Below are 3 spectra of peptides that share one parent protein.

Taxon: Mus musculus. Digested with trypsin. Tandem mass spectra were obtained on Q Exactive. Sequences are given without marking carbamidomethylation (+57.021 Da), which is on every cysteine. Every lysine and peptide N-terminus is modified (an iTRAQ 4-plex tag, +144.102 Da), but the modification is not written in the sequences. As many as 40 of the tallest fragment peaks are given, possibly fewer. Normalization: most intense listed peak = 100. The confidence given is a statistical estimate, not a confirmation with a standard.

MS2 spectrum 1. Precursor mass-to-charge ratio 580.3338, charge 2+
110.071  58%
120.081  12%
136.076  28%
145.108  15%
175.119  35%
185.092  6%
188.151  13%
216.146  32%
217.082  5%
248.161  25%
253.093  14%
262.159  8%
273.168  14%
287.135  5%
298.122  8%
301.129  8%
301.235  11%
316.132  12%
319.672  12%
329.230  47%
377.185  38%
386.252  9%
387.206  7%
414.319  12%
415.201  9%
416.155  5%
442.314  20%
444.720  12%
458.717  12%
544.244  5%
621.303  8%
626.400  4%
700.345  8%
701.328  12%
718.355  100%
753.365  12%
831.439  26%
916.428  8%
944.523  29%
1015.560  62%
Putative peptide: ALLPSMVER (99%)
Annotated peaks: 145.108 tag ion | 175.119 y1 | 185.092 internal-PS | 188.151 a1 | 216.146 b1 | 287.135 y2-NH3 | 298.122 internal-PSM-H2O | 301.235 a2 | 316.132 internal-PSM | 329.230 b2 | 414.319 a3 | 415.201 internal-PSMV | 442.314 b3 | 544.244 internal-PSMVE | 621.303 y5 | 626.400 b5 | 700.345 y6-H2O | 701.328 y6-NH3 | 718.355 y6 | 831.439 y7 | 944.523 y8

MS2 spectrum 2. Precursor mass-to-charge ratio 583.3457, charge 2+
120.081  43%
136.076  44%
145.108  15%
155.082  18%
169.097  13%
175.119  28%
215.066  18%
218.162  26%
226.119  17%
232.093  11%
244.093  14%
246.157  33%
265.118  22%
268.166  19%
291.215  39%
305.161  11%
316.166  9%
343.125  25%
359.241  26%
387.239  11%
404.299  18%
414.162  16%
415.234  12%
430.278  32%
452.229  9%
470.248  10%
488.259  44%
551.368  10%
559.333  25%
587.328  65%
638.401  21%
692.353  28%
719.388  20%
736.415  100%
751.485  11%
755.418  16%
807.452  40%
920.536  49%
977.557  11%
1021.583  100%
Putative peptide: TLAPGLFFR (99%)
Annotated peaks: 120.081 immonium F | 145.108 tag ion | 175.119 y1 | 218.162 a1 | 226.119 internal-APG | 246.157 b1 | 268.166 internal-PGL | 305.161 y2-NH3 | 359.241 b2 | 415.234 internal-PGLF | 430.278 b3 | 452.229 y3-NH3 | 719.388 y6-NH3 | 736.415 y6 | 807.452 y7 | 920.536 y8

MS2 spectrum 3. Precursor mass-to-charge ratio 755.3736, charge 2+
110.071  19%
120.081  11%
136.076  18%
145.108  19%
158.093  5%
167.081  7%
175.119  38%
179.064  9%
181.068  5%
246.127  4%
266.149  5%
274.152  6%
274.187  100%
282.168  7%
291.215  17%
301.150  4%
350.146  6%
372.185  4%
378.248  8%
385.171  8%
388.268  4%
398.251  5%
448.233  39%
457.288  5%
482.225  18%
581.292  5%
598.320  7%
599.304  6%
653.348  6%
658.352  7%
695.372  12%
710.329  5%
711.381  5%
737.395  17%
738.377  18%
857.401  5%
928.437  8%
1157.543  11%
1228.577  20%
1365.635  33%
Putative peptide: HATQAFFDCLR (99%)
Annotated peaks: 110.071 immonium H | 120.081 immonium F | 145.108 tag ion | 158.093 y1-NH3 | 175.119 y1 | 282.168 b1 | 301.150 internal-ATQ | 372.185 internal-ATQA | 448.233 y3 | 653.348 b5 | 710.329 y5 | 857.401 y6 | 928.437 y7 | 1157.543 y9 | 1228.577 y10

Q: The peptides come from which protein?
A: Dehydrogenase/reductase SDR family member 7B (Dhrs7b, Q99J47).

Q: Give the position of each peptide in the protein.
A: ALLPSMVER (174-182), HATQAFFDCLR (210-220), TLAPGLFFR (300-308).

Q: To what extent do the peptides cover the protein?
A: 29 of 323 residues (9%).